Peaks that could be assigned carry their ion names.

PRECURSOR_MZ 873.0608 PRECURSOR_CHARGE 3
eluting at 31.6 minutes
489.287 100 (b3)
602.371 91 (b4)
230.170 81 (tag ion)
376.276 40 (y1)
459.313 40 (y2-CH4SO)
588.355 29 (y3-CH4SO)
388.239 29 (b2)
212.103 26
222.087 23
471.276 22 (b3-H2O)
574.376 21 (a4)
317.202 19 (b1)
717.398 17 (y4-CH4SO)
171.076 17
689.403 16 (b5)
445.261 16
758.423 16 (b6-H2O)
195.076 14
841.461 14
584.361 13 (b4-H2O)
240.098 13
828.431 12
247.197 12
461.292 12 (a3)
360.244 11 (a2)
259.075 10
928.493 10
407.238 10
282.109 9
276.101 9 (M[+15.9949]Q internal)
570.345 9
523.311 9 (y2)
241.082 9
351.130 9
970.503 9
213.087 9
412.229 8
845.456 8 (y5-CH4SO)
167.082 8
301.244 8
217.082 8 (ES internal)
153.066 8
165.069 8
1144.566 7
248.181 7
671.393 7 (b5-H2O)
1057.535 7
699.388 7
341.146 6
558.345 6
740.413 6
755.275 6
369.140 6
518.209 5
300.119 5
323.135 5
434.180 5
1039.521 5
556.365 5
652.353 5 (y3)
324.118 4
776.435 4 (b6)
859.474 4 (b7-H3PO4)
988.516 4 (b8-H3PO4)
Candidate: [+229.1629]-SATLSST[+79.9663]ESTASEM[+15.9949]QEEM[+15.9949]K[+229.1629] (toss-up); alternatively [+229.1629]-SATLSSTES[+79.9663]TASEM[+15.9949]QEEM[+15.9949]K[+229.1629] (long shot); alternatively [+229.1629]-SATLSSTEST[+79.9663]ASEM[+15.9949]QEEM[+15.9949]K[+229.1629] (long shot); alternatively [+229.1629]-SATLSSTESTAS[+79.9663]EM[+15.9949]QEEM[+15.9949]K[+229.1629] (long shot)
Protein's organism: Homo sapiens | Neutral mass: 2616.161 Da

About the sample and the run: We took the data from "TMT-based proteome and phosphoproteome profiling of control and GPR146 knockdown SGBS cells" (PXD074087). Biological source: Homo sapiens. Sample details: strain: SGBS; material: preadipocyte cells; extract: TiO2-enriched phosphopeptides; multiplexed conditions: control and GPR146 knockdown, 3 replicates each. Digested with trypsin. The mass spectrometer used was Orbitrap Fusion Lumos, with HCD as the fragmentation method.